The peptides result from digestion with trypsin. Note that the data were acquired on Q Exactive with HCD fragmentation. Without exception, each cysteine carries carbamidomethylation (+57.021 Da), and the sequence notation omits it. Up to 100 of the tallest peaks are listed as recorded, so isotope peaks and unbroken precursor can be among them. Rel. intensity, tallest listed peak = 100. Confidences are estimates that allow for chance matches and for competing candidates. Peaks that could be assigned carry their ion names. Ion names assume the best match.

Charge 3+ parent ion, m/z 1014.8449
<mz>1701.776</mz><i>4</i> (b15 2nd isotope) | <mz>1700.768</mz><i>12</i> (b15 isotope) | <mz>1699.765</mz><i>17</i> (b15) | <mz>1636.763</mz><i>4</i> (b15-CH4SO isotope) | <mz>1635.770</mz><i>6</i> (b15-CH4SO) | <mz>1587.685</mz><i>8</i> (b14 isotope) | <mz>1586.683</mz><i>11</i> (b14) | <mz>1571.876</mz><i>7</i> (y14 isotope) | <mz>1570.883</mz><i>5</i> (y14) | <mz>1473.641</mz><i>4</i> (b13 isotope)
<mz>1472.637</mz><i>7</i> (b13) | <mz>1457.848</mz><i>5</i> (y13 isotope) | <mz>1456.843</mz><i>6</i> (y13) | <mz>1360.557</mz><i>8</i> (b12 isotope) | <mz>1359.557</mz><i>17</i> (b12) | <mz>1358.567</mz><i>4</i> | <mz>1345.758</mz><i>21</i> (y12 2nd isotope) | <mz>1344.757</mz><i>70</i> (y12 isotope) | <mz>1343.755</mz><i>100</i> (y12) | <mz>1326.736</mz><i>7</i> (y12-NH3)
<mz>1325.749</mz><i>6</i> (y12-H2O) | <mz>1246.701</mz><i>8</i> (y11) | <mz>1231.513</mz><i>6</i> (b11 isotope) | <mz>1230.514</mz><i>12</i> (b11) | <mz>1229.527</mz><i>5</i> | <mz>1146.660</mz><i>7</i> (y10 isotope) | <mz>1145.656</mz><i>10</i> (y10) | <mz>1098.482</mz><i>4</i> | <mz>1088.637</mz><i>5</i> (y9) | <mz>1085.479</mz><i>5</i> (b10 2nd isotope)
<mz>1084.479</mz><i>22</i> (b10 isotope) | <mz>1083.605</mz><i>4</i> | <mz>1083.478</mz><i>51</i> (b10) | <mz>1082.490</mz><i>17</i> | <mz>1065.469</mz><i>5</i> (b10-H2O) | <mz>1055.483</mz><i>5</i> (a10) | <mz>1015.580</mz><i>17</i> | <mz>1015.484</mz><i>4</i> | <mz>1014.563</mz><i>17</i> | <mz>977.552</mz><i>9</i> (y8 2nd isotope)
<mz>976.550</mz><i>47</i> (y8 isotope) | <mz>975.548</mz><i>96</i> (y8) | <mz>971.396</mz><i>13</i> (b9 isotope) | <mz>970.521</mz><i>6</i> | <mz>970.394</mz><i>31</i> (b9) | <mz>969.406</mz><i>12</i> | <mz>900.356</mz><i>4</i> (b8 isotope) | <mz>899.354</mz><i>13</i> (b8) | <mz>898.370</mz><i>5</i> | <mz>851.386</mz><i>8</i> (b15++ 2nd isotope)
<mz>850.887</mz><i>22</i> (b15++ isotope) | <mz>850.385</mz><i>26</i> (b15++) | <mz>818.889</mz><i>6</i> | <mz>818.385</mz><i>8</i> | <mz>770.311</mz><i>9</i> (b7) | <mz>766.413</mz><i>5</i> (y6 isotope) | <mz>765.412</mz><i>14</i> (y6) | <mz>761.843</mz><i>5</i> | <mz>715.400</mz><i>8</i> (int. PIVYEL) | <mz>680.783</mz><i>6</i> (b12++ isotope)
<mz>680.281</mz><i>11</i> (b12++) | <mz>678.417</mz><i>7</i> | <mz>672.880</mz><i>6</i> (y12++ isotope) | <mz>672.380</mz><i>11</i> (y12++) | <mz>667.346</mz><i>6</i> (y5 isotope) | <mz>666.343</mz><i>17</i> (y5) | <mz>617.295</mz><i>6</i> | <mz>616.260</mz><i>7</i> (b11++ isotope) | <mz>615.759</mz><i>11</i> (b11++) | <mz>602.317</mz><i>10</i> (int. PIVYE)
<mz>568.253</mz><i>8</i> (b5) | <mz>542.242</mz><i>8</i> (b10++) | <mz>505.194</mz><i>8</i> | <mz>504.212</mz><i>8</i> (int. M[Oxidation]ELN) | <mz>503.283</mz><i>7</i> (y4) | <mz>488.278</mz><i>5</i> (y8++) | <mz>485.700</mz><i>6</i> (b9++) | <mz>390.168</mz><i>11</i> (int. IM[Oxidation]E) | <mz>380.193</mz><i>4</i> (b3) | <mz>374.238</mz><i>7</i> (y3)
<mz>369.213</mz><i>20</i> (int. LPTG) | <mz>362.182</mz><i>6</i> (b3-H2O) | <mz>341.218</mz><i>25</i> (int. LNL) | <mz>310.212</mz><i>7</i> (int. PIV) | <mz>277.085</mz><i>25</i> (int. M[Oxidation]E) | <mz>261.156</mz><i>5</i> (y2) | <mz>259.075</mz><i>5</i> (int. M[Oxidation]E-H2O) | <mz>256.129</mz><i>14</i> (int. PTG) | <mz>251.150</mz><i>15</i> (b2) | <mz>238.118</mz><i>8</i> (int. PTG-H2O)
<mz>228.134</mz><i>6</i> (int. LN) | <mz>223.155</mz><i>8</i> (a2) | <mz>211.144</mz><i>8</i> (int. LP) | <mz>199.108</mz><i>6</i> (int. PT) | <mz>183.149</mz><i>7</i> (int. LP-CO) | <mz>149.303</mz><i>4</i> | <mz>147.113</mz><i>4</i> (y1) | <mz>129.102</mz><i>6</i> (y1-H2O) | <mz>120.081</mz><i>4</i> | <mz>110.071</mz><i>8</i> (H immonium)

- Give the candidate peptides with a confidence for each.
  HLEGMSDQ[Deamidated]AIM[Oxidation]ELNLPTGIPIVYELNK (98%)

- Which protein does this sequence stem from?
  Phosphoglycerate mutase 2 (PGAM2, P15259), residues 196 to 222.

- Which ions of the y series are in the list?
  y1, y2, y3, y4, y5, y6, y8, y9, y10, y11, y12, y13 and y14.

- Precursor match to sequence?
  Error in ppm: +1.3 (calculated m/z 1014.8436).